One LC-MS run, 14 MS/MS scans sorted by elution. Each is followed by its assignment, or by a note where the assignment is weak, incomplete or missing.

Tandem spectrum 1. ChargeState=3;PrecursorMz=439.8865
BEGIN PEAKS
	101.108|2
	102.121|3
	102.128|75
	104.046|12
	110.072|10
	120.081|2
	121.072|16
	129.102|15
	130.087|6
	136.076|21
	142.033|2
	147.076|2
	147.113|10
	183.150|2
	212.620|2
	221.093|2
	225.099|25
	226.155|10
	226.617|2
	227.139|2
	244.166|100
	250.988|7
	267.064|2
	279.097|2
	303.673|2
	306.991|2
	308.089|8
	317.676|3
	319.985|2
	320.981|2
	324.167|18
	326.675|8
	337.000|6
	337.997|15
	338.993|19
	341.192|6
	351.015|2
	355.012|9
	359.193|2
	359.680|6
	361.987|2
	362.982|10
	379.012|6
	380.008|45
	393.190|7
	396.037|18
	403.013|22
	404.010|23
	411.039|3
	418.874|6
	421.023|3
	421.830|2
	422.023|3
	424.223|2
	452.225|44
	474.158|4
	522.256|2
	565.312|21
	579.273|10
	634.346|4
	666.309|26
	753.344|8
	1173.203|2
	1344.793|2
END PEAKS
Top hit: SHVQLSSGYDPK (likely, 75%)
Measured neutral mass: 1316.638 Da
Fragment assignments:
| m/z | ion |
|---|---|
| 101.108 | imm K |
| 104.046 | b2-H2O 2+ |
| 110.072 | imm H |
| 129.102 | y1-H2O |
| 130.087 | y1-NH3 |
| 136.076 | imm Y |
| 147.113 | y1 |
| 221.093 | internal GY |
| 225.099 | b2 |
| 226.155 | y2-H2O |
| 226.617 | b4 2+ |
| 227.139 | y2-NH3 |
| 244.166 | y2 |
| 279.097 | internal YD |
| 324.167 | b3 |
| 326.675 | b6 2+ |
| 359.193 | y3 |
| 452.225 | b4 |
| 522.256 | y4 |
| 565.312 | b5 |
| 579.273 | y5 |
| 666.309 | y6 |
| 753.344 | y7 |

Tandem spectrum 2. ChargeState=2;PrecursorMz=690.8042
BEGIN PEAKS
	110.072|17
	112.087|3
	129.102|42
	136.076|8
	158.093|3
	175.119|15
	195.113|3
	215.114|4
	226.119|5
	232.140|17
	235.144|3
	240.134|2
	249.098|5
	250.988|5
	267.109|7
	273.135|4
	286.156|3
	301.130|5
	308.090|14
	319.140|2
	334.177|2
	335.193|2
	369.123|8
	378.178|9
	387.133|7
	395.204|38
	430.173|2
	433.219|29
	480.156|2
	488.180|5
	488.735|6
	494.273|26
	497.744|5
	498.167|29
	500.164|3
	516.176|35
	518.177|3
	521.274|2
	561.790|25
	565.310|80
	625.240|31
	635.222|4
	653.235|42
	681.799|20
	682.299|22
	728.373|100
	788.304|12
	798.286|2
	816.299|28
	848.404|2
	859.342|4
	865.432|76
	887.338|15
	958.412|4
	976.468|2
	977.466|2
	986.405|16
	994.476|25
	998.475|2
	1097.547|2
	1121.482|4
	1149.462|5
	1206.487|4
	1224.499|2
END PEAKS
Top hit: C(+39.99)DKEHYAVYGR (likely, 75%)
Measured neutral mass: 1379.594 Da
Fragment assignments:
| m/z | ion |
|---|---|
| 110.072 | imm H |
| 112.087 | imm R-NH3 |
| 136.076 | imm Y |
| 158.093 | y1-NH3 |
| 175.119 | y1 |
| 215.114 | y2-NH3 |
| 232.140 | y2 |
| 249.098 | internal EH-H2O |
| 267.109 | internal EH |
| 273.135 | internal HY-CO |
| 301.130 | internal HY |
| 334.177 | internal YAV |
| 369.123 | b3-H2O |
| 378.178 | y3-NH3 |
| 387.133 | b3 |
| 395.204 | y3 |
| 430.173 | internal EHY |
| 433.219 | y7 2+ |
| 488.180 | a4 |
| 488.735 | y8-H2O 2+ |
| 494.273 | y4 |
| 497.744 | y8 2+ |
| 498.167 | b4-H2O |
| 516.176 | b4 |
| 561.790 | y9 2+ |
| 565.310 | y5 |
| 625.240 | a5 |
| 635.222 | b5-H2O |
| 653.235 | b5 |
| 681.799 | parent-H2O 2+ |
| 682.299 | parent-H2O 2+ iso1 |
| 728.373 | y6 |
| 788.304 | a6 |
| 798.286 | b6-H2O |
| 816.299 | b6 |
| 848.404 | y7-NH3 |
| 859.342 | a7 |
| 865.432 | y7 |
| 887.338 | b7 |
| 958.412 | a8 |
| 976.468 | y8-H2O |
| 977.466 | y8-H2O iso1 |
| 986.405 | b8 |
| 994.476 | y8 |
| 1149.462 | b9 |
| 1206.487 | b10 |

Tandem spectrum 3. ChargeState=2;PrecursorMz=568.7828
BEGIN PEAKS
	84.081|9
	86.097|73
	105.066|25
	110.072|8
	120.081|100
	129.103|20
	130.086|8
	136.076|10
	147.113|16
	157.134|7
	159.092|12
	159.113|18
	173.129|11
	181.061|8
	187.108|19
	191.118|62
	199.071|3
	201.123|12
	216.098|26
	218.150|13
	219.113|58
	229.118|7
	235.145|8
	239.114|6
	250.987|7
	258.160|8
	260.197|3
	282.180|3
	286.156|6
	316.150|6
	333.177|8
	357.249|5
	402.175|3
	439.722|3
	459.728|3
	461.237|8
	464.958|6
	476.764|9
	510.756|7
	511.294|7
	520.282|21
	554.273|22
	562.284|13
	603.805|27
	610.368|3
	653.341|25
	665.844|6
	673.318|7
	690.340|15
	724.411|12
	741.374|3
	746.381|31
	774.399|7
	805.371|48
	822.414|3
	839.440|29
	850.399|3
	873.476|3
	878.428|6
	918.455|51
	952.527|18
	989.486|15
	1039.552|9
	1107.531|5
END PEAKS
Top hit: FALDQTQDAK (likely, 75%)
Measured neutral mass: 1135.551 Da
Fragment assignments:
| m/z | ion |
|---|---|
| 84.081 | imm K-NH3 |
| 86.097 | imm L/I |
| 120.081 | imm F |
| 129.103 | y1-H2O |
| 130.086 | y1-NH3 |
| 147.113 | y1 |
| 191.118 | a2 |
| 201.123 | y2-NH3 |
| 218.150 | y2 |
| 219.113 | b2 |
| 229.118 | internal LD |
| 316.150 | y3-NH3 |
| 333.177 | y3 |
| 459.728 | y8 2+ |
| 461.237 | y4 |
| 562.284 | y5 |
| 673.318 | y6-NH3 |
| 690.340 | y6 |
| 805.371 | y7 |
| 918.455 | y8 |
| 989.486 | y9 |

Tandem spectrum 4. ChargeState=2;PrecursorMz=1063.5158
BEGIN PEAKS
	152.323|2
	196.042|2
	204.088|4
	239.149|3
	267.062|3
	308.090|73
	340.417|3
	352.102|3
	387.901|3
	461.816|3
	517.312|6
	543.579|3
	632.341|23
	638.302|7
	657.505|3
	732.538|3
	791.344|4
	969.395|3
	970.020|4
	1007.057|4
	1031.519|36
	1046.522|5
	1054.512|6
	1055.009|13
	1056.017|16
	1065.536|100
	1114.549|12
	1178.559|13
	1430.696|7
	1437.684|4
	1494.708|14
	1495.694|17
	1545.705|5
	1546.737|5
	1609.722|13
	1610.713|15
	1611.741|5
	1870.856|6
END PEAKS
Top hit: KQFLN(+0.98)GGTTPTQVDTM(+15.99)TNR (probable, 85%)
PTMs: deamidation on N5 and oxidation on M16 | Theoretical neutral mass: 2125.0110 Da | Precursor error: +2.9 ppm | Bonds covered: 5 of 18 | Measured neutral mass: 2125.017 Da
Fragment assignments:
| m/z | ion |
|---|---|
| 239.149 | b2-H2O |
| 517.312 | b4 |
| 632.341 | b5 |
| 638.302 | y5 |
| 1031.519 | parent-CH4SO 2+ |
| 1054.512 | parent-H2O 2+ |
| 1055.009 | parent-NH3 2+ |
| 1178.559 | y10 |
| 1430.696 | y14-CH4SO |
| 1437.684 | y13 |
| 1494.708 | y14 |
| 1609.722 | y15 |
| 1610.713 | y15 iso1 |

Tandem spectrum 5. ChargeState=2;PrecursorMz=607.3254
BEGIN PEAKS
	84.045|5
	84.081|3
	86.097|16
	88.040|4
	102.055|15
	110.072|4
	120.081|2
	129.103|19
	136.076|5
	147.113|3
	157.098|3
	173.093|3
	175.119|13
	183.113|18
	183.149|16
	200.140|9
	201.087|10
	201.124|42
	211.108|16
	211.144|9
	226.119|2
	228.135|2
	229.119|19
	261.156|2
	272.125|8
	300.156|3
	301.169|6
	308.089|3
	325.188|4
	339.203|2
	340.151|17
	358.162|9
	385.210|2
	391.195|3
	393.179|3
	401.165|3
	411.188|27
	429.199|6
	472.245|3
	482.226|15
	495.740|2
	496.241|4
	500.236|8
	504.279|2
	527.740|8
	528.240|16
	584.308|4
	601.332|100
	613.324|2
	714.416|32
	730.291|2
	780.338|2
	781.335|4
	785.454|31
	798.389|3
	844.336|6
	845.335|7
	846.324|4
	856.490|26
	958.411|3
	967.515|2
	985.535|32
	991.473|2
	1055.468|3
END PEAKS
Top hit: EVEAALPITDR (confident, 99%)
PTMs: none | Theoretical neutral mass: 1212.6350 Da | Precursor error: +1.0 ppm | Bonds covered: 8 of 10 | Measured neutral mass: 1212.636 Da
Fragment assignments:
| m/z | ion |
|---|---|
| 84.045 | imm E-H2O |
| 86.097 | imm L/I |
| 88.040 | imm D |
| 102.055 | a1 |
| 173.093 | internal EA-CO |
| 175.119 | y1 |
| 183.149 | internal LP-CO |
| 201.087 | internal EA |
| 201.124 | a2 |
| 211.108 | b2-H2O |
| 211.144 | internal LP |
| 229.119 | b2 |
| 272.125 | internal EAA |
| 300.156 | internal VEA |
| 301.169 | y5 2+ |
| 340.151 | b3-H2O |
| 358.162 | b3 |
| 385.210 | internal EAAL |
| 391.195 | y3 |
| 411.188 | b4-H2O |
| 429.199 | b4 |
| 482.226 | b5-H2O |
| 500.236 | b5 |
| 504.279 | y4 |
| 584.308 | y5-NH3 |
| 601.332 | y5 |
| 613.324 | b6 |
| 714.416 | y6 |
| 785.454 | y7 |
| 856.490 | y8 |
| 967.515 | y9-H2O |
| 985.535 | y9 |

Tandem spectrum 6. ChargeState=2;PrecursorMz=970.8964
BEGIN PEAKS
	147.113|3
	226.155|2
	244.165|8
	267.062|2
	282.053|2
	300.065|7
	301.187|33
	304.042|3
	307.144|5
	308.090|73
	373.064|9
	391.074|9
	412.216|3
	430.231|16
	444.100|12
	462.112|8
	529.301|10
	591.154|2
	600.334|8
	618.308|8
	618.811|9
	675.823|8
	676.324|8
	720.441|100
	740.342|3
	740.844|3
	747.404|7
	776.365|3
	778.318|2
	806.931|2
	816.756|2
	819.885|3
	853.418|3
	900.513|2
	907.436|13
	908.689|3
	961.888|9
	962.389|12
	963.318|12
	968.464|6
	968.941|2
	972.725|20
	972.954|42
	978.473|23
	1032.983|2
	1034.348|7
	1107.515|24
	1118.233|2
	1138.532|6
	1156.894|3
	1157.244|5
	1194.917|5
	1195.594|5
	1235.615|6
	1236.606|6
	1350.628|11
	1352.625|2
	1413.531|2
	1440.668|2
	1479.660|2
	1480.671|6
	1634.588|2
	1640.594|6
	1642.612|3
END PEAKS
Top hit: C(+39.99)C(+57.02)SAEDKEAC(+57.02)FAVEGPK (probable, 90%)
PTMs: cyclised carbamidomethylation on C1, carbamidomethylation on C2 and carbamidomethylation on C10 | Theoretical neutral mass: 1939.7750 Da | Precursor error: +1.7 ppm | Bonds covered: 15 of 16 | Measured neutral mass: 1939.778 Da
Fragment assignments:
| m/z | ion |
|---|---|
| 147.113 | y1 |
| 226.155 | y2-H2O |
| 244.165 | y2 |
| 301.187 | y3 |
| 304.042 | b2 |
| 373.064 | b3-H2O |
| 391.074 | b3 |
| 412.216 | y4-H2O |
| 430.231 | y4 |
| 444.100 | b4-H2O |
| 462.112 | b4 |
| 529.301 | y5 |
| 591.154 | b5 |
| 600.334 | y6 |
| 618.308 | y11 2+ |
| 618.811 | y11 2+ iso1 |
| 675.823 | y12 2+ |
| 676.324 | y12 2+ iso1 |
| 740.342 | y13 2+ |
| 740.844 | y13 2+ iso1 |
| 747.404 | y7 |
| 907.436 | y8 |
| 961.888 | parent-H2O 2+ |
| 962.389 | parent-NH3 2+ |
| 963.318 | b8 |
| 978.473 | y9 |
| 1034.348 | b9 |
| 1107.515 | y10 |
| 1235.615 | y11 |
| 1350.628 | y12 |
| 1640.594 | b14 |

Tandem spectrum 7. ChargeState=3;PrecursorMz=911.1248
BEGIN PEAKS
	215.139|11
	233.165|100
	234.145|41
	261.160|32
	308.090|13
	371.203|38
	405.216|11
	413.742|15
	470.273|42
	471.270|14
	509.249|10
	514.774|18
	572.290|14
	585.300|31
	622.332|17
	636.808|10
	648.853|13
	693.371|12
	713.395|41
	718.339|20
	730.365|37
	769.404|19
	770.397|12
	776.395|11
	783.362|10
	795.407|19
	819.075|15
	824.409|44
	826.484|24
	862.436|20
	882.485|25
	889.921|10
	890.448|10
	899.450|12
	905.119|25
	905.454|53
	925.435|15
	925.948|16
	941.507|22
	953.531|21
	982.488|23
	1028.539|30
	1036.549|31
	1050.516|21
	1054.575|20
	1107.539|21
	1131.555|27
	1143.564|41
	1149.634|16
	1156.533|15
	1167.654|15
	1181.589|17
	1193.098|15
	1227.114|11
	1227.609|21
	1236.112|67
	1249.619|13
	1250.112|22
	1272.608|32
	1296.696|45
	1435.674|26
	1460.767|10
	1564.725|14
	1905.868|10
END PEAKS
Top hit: FISGLNHLATLEYEDSDIKDVHSK (likely, 75%)
Measured neutral mass: 2730.353 Da
Fragment assignments:
| m/z | ion |
|---|---|
| 215.139 | internal TL |
| 233.165 | a2 |
| 234.145 | y2 |
| 261.160 | b2 |
| 371.203 | y3 |
| 405.216 | b4 |
| 413.742 | y7 2+ |
| 470.273 | y4 |
| 514.774 | y9 2+ |
| 572.290 | y10 2+ |
| 585.300 | y5 |
| 636.808 | y11 2+ |
| 648.853 | b12 2+ |
| 713.395 | y6 |
| 718.339 | y12 2+ |
| 769.404 | b7 |
| 824.409 | y22 3+ |
| 826.484 | y7 |
| 882.485 | b8 |
| 889.921 | y15 2+ |
| 905.119 | parent-H2O 3+ |
| 905.454 | parent-NH3 3+ |
| 925.435 | y16 2+ |
| 941.507 | y8 |
| 953.531 | b9 |
| 1028.539 | y9 |
| 1036.549 | b10-H2O |
| 1050.516 | y18 2+ |
| 1054.575 | b10 |
| 1107.539 | y19 2+ |
| 1131.555 | b20 2+ |
| 1143.564 | y10 |
| 1149.634 | b11-H2O |
| 1167.654 | b11 |
| 1227.114 | y22-H2O 2+ |
| 1227.609 | y22-NH3 2+ |
| 1236.112 | y22 2+ |
| 1249.619 | b22 2+ |
| 1250.112 | b22 2+ iso1 |
| 1272.608 | y11 |
| 1296.696 | b12 |
| 1435.674 | y12 |
| 1564.725 | y13 |
| 1905.868 | b17 |

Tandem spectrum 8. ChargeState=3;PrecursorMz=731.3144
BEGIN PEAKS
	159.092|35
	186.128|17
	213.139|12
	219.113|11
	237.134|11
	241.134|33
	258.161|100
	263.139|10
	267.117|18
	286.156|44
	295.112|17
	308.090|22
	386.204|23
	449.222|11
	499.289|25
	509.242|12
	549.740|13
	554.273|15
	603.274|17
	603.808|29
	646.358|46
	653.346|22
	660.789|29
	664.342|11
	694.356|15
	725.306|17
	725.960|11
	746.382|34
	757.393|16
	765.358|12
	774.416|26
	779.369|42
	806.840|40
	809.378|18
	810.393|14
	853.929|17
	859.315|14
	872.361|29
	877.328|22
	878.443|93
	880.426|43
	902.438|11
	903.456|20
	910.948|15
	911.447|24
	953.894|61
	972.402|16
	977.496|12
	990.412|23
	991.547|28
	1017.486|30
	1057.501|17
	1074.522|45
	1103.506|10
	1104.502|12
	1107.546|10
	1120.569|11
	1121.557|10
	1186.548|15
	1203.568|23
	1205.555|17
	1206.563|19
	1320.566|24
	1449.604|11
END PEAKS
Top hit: WVYMYEN(+0.98)GMHADEAYGVR (confident, 99%)
PTMs: deamidation on N7 | Theoretical neutral mass: 2190.9139 Da | Precursor error: +3.4 ppm | Bonds covered: 10 of 17 | Measured neutral mass: 2190.921 Da
Fragment assignments:
| m/z | ion |
|---|---|
| 159.092 | imm W |
| 258.161 | a2 |
| 286.156 | b2 |
| 449.222 | b3 |
| 509.242 | y9 2+ |
| 603.274 | y11 2+ |
| 660.789 | y12 2+ |
| 694.356 | y6 |
| 725.306 | y13 2+ |
| 806.840 | y14 2+ |
| 809.378 | y7 |
| 872.361 | b6 |
| 880.426 | y8 |
| 953.894 | y16 2+ |
| 1017.486 | y9 |
| 1205.555 | y11 |
| 1206.563 | y11 iso1 |
| 1320.566 | y12 |
| 1449.604 | y13 |

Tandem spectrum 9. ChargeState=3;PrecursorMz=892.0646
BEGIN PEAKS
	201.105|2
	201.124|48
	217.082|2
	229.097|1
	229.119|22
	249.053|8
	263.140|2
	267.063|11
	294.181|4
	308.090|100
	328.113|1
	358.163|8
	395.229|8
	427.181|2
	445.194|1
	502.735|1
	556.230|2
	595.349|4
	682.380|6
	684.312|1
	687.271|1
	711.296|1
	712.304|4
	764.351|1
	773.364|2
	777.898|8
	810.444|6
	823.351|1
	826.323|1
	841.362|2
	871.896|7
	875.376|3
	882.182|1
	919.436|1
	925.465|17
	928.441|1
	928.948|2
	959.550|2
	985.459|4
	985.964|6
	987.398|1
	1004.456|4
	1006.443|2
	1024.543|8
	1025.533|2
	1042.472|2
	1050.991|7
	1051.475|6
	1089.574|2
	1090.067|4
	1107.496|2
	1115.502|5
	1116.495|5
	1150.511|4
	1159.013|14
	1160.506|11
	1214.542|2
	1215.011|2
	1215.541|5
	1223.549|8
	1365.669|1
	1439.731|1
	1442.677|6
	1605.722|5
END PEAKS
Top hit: DMESQLN(+0.98)LHYGSNC(+57.02)VDQSSITFK (possible, 50%) or DMESQ(+0.98)LNLHYGSNC(+57.02)VDQSSITFK (unlikely, 35%)
The doubt is over which residue is modified.
Measured neutral mass: 2673.172 Da
Fragment assignments, taking the likeliest candidate:
| m/z | ion |
|---|---|
| 294.181 | y2 |
| 395.229 | y3 |
| 595.349 | y5 |
| 682.380 | y6 |
| 684.312 | y12-H2O 2+ |
| 687.271 | b6-NH3 |
| 810.444 | y7 |
| 871.896 | y15 2+ |
| 875.376 | b15 2+ |
| 919.436 | y16-H2O 2+ |
| 925.465 | y8 |
| 928.441 | y16 2+ |
| 928.948 | y16 2+ iso1 |
| 985.964 | y17 2+ |
| 1024.543 | y9 |
| 1214.542 | y21 2+ |
| 1442.677 | y13 |
| 1605.722 | y14 |

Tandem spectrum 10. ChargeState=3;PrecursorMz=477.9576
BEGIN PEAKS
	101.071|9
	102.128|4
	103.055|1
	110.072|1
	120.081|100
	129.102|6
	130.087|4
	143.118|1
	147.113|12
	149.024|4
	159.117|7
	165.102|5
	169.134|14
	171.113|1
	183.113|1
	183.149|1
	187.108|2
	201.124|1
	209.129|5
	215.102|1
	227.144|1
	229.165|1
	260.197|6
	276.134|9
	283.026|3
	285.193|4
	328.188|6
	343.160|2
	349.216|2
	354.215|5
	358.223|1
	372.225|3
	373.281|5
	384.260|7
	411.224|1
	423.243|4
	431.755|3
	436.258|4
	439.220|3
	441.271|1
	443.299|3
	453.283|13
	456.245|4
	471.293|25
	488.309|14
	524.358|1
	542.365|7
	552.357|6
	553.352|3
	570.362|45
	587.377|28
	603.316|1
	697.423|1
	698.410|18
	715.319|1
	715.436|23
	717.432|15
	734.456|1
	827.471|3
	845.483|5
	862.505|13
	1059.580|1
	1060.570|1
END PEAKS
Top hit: KGVVSVFQLDLVK (likely, 75%)
Measured neutral mass: 1430.851 Da
Fragment assignments:
| m/z | ion |
|---|---|
| 101.071 | imm Q |
| 120.081 | imm F |
| 129.102 | y1-H2O |
| 130.087 | y1-NH3 |
| 147.113 | y1 |
| 187.108 | internal VS |
| 227.144 | b5-H2O 2+ |
| 276.134 | internal FQ |
| 285.193 | b3 |
| 328.188 | internal DLV |
| 349.216 | y6-H2O 2+ |
| 358.223 | y6 2+ |
| 384.260 | b4 |
| 431.755 | y7 2+ |
| 441.271 | internal LDLV |
| 443.299 | a5 |
| 453.283 | b5-H2O |
| 471.293 | b5 |
| 542.365 | a6 |
| 552.357 | b6-H2O |
| 570.362 | b6 |
| 587.377 | y5 |
| 697.423 | y6-H2O |
| 698.410 | y6-NH3 |
| 715.436 | y6 |
| 717.432 | b7 |
| 827.471 | b8-H2O |
| 845.483 | b8 |
| 862.505 | y7 |

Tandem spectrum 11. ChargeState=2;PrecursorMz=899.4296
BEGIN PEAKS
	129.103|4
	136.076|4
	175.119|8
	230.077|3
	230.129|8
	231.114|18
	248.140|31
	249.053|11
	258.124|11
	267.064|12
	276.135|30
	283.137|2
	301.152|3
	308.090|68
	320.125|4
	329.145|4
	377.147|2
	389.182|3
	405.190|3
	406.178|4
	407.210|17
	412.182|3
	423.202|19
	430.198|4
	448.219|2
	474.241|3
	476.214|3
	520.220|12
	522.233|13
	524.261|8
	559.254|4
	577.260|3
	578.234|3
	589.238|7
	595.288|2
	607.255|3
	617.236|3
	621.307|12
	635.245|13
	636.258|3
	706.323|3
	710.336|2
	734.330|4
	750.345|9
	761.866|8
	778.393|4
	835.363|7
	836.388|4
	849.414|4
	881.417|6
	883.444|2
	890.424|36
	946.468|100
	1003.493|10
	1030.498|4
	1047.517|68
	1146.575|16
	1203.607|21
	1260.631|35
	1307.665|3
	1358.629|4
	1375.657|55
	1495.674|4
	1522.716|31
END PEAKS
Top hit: QFFN(+0.98)GGVTPVEVDTMR (probable, 90%)
PTMs: deamidation on N4 | Theoretical neutral mass: 1796.8403 Da | Precursor error: +2.4 ppm | Bonds covered: 13 of 15 | Measured neutral mass: 1796.845 Da
Fragment assignments:
| m/z | ion |
|---|---|
| 175.119 | y1 |
| 230.077 | internal N(+0.98)GG |
| 248.140 | a2 |
| 258.124 | b2-H2O |
| 276.135 | b2 |
| 320.125 | internal FN(+0.98)G |
| 329.145 | internal N(+0.98)GGV |
| 377.147 | internal FN(+0.98)GG |
| 405.190 | b3-H2O |
| 406.178 | b3-NH3 |
| 407.210 | y3 |
| 423.202 | b3 |
| 520.220 | b4-H2O |
| 522.233 | y4 |
| 524.261 | y9 2+ |
| 621.307 | y5 |
| 635.245 | b6-NH3 |
| 750.345 | y6 |
| 761.866 | y14 2+ |
| 835.363 | b8-NH3 |
| 849.414 | y7 |
| 890.424 | parent-H2O 2+ |
| 946.468 | y8 |
| 1030.498 | b10-H2O |
| 1047.517 | y9 |
| 1146.575 | y10 |
| 1203.607 | y11 |
| 1260.631 | y12 |
| 1358.629 | y13-NH3 |
| 1375.657 | y13 |
| 1522.716 | y14 |

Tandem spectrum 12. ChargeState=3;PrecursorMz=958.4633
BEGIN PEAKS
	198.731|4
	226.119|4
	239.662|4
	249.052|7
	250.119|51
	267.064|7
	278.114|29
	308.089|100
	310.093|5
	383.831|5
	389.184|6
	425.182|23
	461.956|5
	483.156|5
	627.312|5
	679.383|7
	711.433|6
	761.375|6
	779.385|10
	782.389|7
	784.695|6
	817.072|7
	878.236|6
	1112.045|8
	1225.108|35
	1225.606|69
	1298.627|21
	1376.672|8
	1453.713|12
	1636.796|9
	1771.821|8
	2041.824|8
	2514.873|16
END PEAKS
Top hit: NYFPETWLWDLKELDEN(+0.98)GQLSFK (possible, 50%)
Measured neutral mass: 2872.368 Da
Fragment assignments:
| m/z | ion |
|---|---|
| 250.119 | a2 |
| 278.114 | b2 |
| 425.182 | b3 |
| 627.312 | internal PETWL |
| 679.383 | y6 |
| 817.072 | y20 3+ |
| 1112.045 | y18 2+ |
| 1225.108 | y20 2+ |
| 1225.606 | y20 2+ iso1 |
| 1298.627 | y21 2+ |
| 1636.796 | y14 |

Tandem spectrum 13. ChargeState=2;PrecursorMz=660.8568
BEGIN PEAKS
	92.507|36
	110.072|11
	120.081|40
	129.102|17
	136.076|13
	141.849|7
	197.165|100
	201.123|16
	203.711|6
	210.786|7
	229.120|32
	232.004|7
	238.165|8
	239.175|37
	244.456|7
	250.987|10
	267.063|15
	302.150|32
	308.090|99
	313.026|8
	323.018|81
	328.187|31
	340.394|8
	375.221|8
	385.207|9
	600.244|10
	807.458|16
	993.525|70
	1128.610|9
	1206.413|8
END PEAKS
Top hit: (+27.99)-TVVGEFTALLDK (possible, 40%)
Measured neutral mass: 1319.699 Da
Fragment assignments:
| m/z | ion |
|---|---|
| 120.081 | imm F |
| 129.102 | y1-H2O |
| 201.123 | a2 |
| 229.120 | b2 |
| 328.187 | b3 |
| 375.221 | y3 |
| 385.207 | b4 |
| 807.458 | y7 |
| 993.525 | y9 |

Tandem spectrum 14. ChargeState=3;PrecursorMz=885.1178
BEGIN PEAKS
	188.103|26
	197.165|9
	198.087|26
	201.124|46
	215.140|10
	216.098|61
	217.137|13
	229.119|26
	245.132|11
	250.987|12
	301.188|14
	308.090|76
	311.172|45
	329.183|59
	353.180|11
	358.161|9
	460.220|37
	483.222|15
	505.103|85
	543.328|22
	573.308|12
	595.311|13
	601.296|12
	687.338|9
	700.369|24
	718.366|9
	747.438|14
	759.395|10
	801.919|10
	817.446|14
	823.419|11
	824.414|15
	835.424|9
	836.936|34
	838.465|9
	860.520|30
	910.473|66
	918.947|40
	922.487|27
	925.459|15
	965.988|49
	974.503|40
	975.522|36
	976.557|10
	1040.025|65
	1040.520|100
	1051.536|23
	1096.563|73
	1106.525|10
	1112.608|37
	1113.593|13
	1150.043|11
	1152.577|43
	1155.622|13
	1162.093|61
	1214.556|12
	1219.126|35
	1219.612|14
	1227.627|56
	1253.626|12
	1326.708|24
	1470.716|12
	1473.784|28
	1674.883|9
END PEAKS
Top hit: NTLMLMQFAQFVDHDLTLTGVTR via the M+2 peak (confident, 99%)
PTMs: none | Theoretical neutral mass: 2650.3247 Da | Bonds covered: 13 of 22 | Measured neutral mass: 2652.332 Da (M+2 peak)
Fragment assignments:
| m/z | ion |
|---|---|
| 188.103 | a2 |
| 198.087 | b2-H2O |
| 201.124 | internal VT |
| 215.140 | internal TL |
| 216.098 | b2 |
| 217.137 | internal LM-CO |
| 229.119 | internal DL |
| 245.132 | internal LM |
| 301.188 | a3 |
| 311.172 | b3-H2O |
| 329.183 | b3 |
| 460.220 | b4 |
| 573.308 | b5 |
| 747.438 | y7 |
| 836.936 | y15 2+ |
| 860.520 | y8 |
| 910.473 | y16 2+ |
| 965.988 | y17-NH3 2+ |
| 974.503 | y17 2+ |
| 1040.025 | y18 2+ |
| 1040.520 | y18 2+ iso1 |
| 1096.563 | y19 2+ |
| 1112.608 | y10 |
| 1162.093 | y20 2+ |
| 1227.627 | y11 |
| 1326.708 | y12 |
| 1473.784 | y13 |

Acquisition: The study identifies saliva proteins secreted by Ixodes scapularis nymph ticks, uninfected or infected with Borrelia burgdorferi, to find candidates linked to Lyme disease transmission. Saliva was collected non-invasively from unfed nymphs, from nymphs fed on rabbits every 12 h through 72 h, and from replete-fed nymphs. Each time point was analysed by LC-MS/MS in triplicate. The sample: organism: Ixodes scapularis; material: saliva. The digestion used trypsin. Measurements were performed with Q Exactive as the instrument.